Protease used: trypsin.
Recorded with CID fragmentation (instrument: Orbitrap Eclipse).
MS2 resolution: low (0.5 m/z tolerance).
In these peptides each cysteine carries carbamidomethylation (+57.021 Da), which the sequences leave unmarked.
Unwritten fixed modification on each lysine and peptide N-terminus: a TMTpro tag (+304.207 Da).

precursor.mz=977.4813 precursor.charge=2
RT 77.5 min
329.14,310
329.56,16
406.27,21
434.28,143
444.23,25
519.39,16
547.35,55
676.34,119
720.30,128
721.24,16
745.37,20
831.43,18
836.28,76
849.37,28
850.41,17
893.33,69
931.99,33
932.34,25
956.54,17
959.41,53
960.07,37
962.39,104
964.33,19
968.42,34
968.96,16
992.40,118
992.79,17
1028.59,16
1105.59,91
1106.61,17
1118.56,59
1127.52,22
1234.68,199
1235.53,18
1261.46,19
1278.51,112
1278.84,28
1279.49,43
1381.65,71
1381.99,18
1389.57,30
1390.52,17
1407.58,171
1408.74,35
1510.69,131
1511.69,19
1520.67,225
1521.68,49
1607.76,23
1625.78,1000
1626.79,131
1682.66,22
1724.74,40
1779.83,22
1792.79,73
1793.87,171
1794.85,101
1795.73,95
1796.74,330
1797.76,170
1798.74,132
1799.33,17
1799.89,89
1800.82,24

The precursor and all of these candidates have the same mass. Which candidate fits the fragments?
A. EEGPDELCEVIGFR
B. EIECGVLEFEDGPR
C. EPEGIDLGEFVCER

B
Matches (b and y ions) = 5 for A, 22 for B and 3 for C.

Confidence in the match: 99%
Matched peaks: y3 at 329.14 | a1 at 406.27 | b1 at 434.28 | y4 at 444.23 | b2 at 547.35 | b3 at 676.34 | y6 at 720.30 | y6 iso1 at 721.24 | b4 at 836.28 | y7 at 849.37 | y7 iso1 at 850.41 | b5 at 893.33 | y8 at 962.39 | prec-H2O^2 at 968.42 | b6 at 992.40 | b7 at 1105.59 | b7 iso1 at 1106.61 | y10 at 1118.56 | b8 at 1234.68 | b8 iso1 at 1235.53 | y11 at 1278.51 | b9 at 1381.65 | y12-H2O at 1389.57 | y12 at 1407.58 | y12 iso1 at 1408.74 | b10 at 1510.69 | b10 iso1 at 1511.69 | y13 at 1520.67 | y13 iso1 at 1521.68 | b11-H2O at 1607.76 | b11 at 1625.78 | b11 iso1 at 1626.79 | b12 at 1682.66 | b13 at 1779.83